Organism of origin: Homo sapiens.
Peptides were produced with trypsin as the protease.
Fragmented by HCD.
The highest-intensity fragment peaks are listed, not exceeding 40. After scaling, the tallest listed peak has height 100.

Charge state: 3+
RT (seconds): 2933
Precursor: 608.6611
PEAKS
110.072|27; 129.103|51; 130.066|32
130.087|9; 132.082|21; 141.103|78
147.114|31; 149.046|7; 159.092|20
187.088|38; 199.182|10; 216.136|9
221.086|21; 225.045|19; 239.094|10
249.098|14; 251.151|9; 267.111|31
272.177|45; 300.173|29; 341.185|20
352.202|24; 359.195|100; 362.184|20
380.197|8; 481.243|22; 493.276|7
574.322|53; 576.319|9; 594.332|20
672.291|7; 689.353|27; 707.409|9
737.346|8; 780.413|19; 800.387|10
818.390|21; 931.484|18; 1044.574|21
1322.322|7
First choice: LWTIHELLQ(+0.98)DSKPDK, 0.99
Share of listed intensity explained: 68%
From protein: Coiled-coil domain-containing protein 107 (CCDC107, Q8WV48)
Residues: 153-167
Neutral mass: 1822.961 Da
Residues the ladder does not order: L1-W2, T3-E6, S11-K12, P13-D14
Fragment matches:
- 110.072: immonium H
- 129.103: y1-H2O
- 130.087: y1-NH3
- 147.114: y1
- 159.092: immonium W
- 216.136: int(SK)
- 249.098: int(HE-H2O)
- 251.151: int(IH)
- 267.111: int(HE)
- 272.177: a2
- 300.173: b2
- 341.185: y3-H2O
- 352.202: int(TIH)
- 359.195: y3
- 362.184: int(IHE-H2O)
- 380.197: int(IHE)
- 481.243: int(TIHE)
- 574.322: y5
- 689.353: y6
- 780.413: b6
- 800.387: y7-H2O
- 818.390: y7
- 931.484: y8
- 1044.574: y9